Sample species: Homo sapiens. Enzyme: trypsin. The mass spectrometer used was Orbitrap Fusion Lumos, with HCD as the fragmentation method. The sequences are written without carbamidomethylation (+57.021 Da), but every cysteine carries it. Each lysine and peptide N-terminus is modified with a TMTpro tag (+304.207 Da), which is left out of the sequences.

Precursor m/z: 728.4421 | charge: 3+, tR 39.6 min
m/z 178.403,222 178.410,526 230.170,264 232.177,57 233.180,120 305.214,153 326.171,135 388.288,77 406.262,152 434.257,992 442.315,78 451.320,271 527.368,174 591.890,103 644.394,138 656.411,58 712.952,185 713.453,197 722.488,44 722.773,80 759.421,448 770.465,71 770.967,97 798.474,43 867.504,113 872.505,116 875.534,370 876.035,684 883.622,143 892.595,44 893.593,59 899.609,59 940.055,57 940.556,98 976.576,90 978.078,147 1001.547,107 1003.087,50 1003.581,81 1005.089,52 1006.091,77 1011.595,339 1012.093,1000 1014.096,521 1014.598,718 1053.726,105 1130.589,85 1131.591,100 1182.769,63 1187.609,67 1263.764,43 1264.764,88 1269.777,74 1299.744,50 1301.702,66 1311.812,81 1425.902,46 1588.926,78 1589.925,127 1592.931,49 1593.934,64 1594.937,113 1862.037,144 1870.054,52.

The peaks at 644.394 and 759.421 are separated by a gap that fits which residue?
Observed difference: 115.027. Matching residue: aspartate (D). Residue mass: 115.027.

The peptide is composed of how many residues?
The peptide has 11 residues.

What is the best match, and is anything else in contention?
  EPIDIEEGIKK - 99%

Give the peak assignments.
451.320 -> y1, 883.622 -> y2, 442.315 -> y2^2, 1053.726 -> y4, 527.368 -> y4^2, 1182.769 -> y5, 591.890 -> y5^2, 1311.812 -> y6, 656.411 -> y6^2, 712.952 -> y7^2, 770.465 -> y8^2, 875.534 -> y10^2, 434.257 -> b1, 644.394 -> b3, 759.421 -> b4, 872.505 -> b5, 1001.547 -> b6, 1130.589 -> b7, 1187.609 -> b8, 406.262 -> a1, 722.773 -> precursor-NH3^3, 326.171 -> PID internal, 305.214 -> intact tag, 713.453 -> y7^2 13C, 770.967 -> y8^2 13C, 876.035 -> y10^2 13C, 1131.591 -> b7 13C